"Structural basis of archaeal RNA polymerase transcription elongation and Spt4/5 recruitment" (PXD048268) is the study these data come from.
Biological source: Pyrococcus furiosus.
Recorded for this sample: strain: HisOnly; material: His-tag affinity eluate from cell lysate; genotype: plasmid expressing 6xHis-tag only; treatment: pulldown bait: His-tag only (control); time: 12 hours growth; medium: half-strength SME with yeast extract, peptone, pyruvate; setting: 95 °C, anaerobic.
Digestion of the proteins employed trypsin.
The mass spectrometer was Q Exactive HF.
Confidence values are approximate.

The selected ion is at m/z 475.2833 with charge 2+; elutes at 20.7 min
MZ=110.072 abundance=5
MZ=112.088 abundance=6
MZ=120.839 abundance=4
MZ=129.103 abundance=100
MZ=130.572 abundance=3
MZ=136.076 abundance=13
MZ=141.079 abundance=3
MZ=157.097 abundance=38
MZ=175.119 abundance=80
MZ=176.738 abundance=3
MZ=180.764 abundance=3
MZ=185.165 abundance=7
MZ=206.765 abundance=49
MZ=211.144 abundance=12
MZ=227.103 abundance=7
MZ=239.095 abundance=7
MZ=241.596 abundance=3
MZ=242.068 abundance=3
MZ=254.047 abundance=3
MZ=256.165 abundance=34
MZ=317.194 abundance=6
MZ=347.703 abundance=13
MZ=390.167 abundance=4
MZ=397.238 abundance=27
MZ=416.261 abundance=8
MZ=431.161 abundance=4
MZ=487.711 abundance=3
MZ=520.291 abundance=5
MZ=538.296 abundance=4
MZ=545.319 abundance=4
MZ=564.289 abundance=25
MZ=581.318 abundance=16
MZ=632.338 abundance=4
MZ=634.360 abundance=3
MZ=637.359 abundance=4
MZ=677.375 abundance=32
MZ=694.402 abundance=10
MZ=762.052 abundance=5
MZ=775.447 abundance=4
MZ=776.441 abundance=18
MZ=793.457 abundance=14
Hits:
1. GVVLSYRR - high, 98%
Modifications: none; Theoretical neutral mass: 948.5505 Da; Precursor mass error: +1.6 ppm; Bonds covered: 4 of 7; From protein: Large ribosomal subunit protein eL33 (rpl35ae, Q8TZV6); Position in protein: 5-12; Species: Pyrococcus furiosus; Measured neutral mass: 948.552 Da
Interpreted peaks:
129.103: a2
175.119: y1
157.097: b2
256.165: b3
677.375: y5-NH3
397.238: y6 2+
564.289: y4-NH3
776.441: y6-NH3
581.318: y4
136.076: Imm-Y
347.703: y5 2+
694.402: y5
112.088: Imm-R-NH3
520.291: int LSYR
775.447: b7